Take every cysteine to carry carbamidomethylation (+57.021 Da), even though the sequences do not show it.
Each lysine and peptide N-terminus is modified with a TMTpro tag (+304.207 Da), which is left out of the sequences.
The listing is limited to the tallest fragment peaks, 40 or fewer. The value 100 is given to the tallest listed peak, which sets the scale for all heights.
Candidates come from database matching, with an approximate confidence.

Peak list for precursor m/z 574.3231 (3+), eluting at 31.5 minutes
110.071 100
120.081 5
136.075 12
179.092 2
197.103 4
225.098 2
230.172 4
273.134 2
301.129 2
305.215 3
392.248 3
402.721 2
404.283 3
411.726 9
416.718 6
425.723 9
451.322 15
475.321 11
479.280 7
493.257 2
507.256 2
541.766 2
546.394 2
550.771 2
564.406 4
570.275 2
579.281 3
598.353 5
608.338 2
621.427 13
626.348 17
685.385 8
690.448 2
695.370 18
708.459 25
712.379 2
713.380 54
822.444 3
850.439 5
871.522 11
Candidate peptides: {"SSFSHYSGLK": 0.99}
Molecular formula: C66[13C]14H123N15[15N]4O22
Precursor mass error: +1.9 ppm
Share of listed intensity explained: 91%
Bonds covered: 9 of 9
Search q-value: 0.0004
Protein: SERPINE1 mRNA-binding protein 1 (SERBP1, Q8NC51)
Organism: Homo sapiens
Annotated peaks:
110.071 → H immonium
120.081 → F immonium
136.075 → Y immonium
197.103 → SH-CO internal
225.098 → SH internal
273.134 → HY-CO internal
301.129 → HY internal
305.215 → tag ion
392.248 → b1
416.718 → b5-H2O++
425.723 → b5++
451.322 → y1
479.280 → b2
507.256 → b6++
541.766 → b7-H2O++
546.394 → y2-H2O
550.771 → b7++
564.406 → y2
570.275 → b8-H2O++
579.281 → b8++
598.353 → a3
608.338 → b3-H2O
621.427 → y3
626.348 → b3
685.385 → a4
690.448 → y4-H2O
695.370 → b4-H2O
708.459 → y4
713.380 → b4
822.444 → a5
850.439 → b5
871.522 → y5

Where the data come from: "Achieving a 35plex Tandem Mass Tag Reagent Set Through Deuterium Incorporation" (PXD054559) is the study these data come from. Sample source (organism): Homo sapiens. Sample conditions: material: cells. Digestion: trypsin. Tandem mass spectra were obtained by HCD.